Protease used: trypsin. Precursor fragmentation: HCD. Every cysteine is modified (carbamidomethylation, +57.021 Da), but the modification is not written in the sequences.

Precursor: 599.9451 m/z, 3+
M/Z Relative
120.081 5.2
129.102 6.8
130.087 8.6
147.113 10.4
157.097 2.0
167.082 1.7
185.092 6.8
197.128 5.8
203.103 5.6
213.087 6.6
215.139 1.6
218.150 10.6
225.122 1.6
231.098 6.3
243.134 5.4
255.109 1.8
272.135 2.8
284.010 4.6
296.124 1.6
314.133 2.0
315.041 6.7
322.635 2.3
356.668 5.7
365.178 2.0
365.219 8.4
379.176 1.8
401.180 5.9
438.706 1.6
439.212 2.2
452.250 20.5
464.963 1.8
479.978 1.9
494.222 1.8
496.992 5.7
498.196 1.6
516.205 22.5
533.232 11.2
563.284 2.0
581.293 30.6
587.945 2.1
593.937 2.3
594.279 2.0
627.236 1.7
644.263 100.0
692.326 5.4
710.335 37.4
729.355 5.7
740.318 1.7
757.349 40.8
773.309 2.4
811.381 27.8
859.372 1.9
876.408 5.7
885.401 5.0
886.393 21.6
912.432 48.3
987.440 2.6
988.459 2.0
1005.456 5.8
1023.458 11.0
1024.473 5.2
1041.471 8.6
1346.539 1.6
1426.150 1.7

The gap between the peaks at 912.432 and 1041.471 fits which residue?
A residue mass of 129.043, that of glutamine (Q) with deamidation, matches the observed gap of 129.039.

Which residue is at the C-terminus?
Lysine (K).

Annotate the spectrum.
147.113 (y(1) +K), 218.150 (y(2) +A), 365.219 (y(3) +F), 452.250 (y(4) +S), 581.293 (y(5) +E), 710.335 (y(6) +E), 811.381 (y(7) +T), 912.432 (y(8) +T), 1041.471 (y(9) +Q(+0.98)), 272.135 (b(2) +DR), 401.180 (b(3) +E), 516.205 (b(4) +D), 644.263 (b(5) +Q), 322.635 (b(5)++), 757.349 (b(6) +L), 379.176 (b(6)++), 886.393 (b(7) +Q(+0.98)), 987.440 (b(8) +T), 494.222 (b(8)++), 129.102 (y(1)-H2O), 130.087 (y(1)-NH3), 563.284 (y(5)-H2O), 692.326 (y(6)-H2O), 1023.458 (y(9)-H2O), 255.109 (b(2)-NH3), 498.196 (b(4)-H2O), 627.236 (b(5)-NH3), 740.318 (b(6)-NH3), 729.355 (a(6)), 593.937 (prec-H2O+++), 185.092 (TT-H2O internal), 203.103 (TT internal), 213.087 (Q(+0.98)T-H2O internal), 215.139 (LQ(+0.98)-CO internal), 231.098 (Q(+0.98)T internal), 243.134 (LQ(+0.98) internal), 120.081 (imm(F))

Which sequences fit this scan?
DREDQLQ(+0.98)TTEESFAK
Estimated probability: 0.99
Also possible: none